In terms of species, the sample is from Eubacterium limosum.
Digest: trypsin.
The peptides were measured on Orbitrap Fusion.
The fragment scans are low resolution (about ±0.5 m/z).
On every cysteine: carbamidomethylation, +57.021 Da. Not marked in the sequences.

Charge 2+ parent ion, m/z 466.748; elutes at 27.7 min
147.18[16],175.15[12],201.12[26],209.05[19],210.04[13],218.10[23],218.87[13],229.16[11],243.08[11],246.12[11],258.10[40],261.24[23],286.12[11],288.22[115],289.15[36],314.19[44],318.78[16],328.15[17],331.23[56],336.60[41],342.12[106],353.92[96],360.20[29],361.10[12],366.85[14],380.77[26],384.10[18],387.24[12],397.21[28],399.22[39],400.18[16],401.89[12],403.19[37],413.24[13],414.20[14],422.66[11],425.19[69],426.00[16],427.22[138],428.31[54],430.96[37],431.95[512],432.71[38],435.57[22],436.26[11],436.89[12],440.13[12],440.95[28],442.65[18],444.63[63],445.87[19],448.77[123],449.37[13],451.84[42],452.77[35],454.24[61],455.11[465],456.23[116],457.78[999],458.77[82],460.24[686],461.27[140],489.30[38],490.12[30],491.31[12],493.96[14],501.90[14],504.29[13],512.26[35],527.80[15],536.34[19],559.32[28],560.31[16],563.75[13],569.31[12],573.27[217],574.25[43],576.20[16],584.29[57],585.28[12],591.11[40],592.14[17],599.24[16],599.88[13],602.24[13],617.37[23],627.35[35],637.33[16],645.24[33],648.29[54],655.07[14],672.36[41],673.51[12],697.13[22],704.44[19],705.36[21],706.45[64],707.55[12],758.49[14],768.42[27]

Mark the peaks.
y_2 +IR (288.22) | y_3 +D (403.19) | y_4 +G (460.24) | y_5 +I (573.27) | y_6 +V (672.36) | b_2 +EM (261.24) | b_3 +V (360.20) | b_6 +IGD (645.24) | b_3-H2O (342.12) | b_4-H2O (455.11) | b_5-H2O (512.26) | b_6-H2O (627.35) | precursor-H2O^2 (457.78) | b_4-H2O 13C (456.23) | y_4 13C (461.27) | y_5 13C (574.25) | y_6 13C (673.51)

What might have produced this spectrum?
EMVIGDIR - very strong

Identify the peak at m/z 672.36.
m/z 672.36 is due to y_6, that is, the last 6 residues (VIGDIR), charge 1+.

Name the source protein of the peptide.
Cyclic pyranopterin monophosphate synthase (moaC, A0AAC9QUT0), residues 139 to 146.

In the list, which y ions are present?
y2, y3, y4, y5 and y6.

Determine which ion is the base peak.
m/z 457.78 corresponds to precursor-H2O^2, i.e. the whole peptide after loss of water.